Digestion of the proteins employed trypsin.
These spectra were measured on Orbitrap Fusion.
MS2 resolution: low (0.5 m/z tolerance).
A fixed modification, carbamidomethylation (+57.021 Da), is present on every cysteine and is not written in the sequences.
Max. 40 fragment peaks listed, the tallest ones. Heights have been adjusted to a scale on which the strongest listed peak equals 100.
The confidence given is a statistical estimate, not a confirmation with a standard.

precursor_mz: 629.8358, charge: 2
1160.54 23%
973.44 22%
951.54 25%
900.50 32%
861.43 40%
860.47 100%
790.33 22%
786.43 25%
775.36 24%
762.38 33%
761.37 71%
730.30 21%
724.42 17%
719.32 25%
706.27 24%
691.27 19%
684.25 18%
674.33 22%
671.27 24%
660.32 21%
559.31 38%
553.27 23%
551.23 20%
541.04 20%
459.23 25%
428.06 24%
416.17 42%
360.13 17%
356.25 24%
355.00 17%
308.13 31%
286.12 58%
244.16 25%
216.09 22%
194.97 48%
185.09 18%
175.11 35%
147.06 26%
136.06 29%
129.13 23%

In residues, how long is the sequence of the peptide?
Residue count: 11.

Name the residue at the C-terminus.
Arginine, written R.

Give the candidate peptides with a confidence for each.
VGEIVTEDLQR (99%)

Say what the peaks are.
129.13 [a2] | 175.11 [y1] | 286.12 [b3] | 416.17 [y3] | 660.32 [y5] | 761.37 [y6] | 762.38 [y6 iso1] | 860.47 [y7] | 861.43 [y7 iso1] | 973.44 [y8]